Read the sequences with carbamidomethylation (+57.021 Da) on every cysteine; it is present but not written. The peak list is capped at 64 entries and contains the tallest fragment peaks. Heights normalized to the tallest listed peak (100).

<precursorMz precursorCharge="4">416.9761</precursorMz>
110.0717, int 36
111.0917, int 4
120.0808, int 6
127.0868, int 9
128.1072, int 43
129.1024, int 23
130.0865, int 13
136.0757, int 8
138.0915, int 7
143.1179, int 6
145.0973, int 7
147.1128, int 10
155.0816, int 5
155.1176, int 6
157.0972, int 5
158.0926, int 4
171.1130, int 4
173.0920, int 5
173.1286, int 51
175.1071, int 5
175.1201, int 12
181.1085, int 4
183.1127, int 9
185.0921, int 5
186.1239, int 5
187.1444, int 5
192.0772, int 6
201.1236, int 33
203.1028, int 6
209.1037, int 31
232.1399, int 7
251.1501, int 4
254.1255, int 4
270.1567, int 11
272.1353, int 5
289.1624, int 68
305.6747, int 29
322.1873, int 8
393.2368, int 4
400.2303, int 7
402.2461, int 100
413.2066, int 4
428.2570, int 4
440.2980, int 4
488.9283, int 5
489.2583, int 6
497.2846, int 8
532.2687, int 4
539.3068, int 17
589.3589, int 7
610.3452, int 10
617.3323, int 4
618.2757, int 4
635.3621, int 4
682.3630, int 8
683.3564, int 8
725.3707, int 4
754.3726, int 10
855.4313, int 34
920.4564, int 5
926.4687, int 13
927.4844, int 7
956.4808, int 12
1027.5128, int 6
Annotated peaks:
110.07 immonium H
143.12 int(LG-CO)
145.10 int(TA-CO)
155.08 int(TA-H2O)
157.10 int(PS-CO)
158.09 y1-NH3
171.11 int(LG)
173.09 int(TA)
173.13 a2
175.11 int(TT-CO)
175.12 y1
181.11 int(AH-CO)
183.11 b2-H2O
185.09 int(PS)
201.12 b2
203.10 int(TT)
209.10 int(AH)
232.14 y2
251.15 int(HL)
270.16 y5 2+
272.14 y3-NH3
289.16 y3
305.67 y6 2+
322.19 int(AHL)
402.25 y4
413.21 int(PSLD)
488.93 y14 3+
489.26 y14 3+ M+1
539.31 y5
610.35 y6
682.36 y13 2+
725.37 y7
Top hit: VTTANRPSLDAHLGGR
Conf.: 99%
Close rivals: none close
Error: -0.1 ppm; Intensity explained: 64%; Bond coverage: 9 of 15; Protein: Speckle targeted PIP5K1A-regulated poly(A) polymerase (TUT1, Q9H6E5); Location: 23-38; Protein's organism: Homo sapiens; Precursor neutral mass: 1663.875 Da; Stretches of unproven order: V1-T2, A4-L9

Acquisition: The sample was obtained from Homo sapiens. Note that fragmentation was by HCD.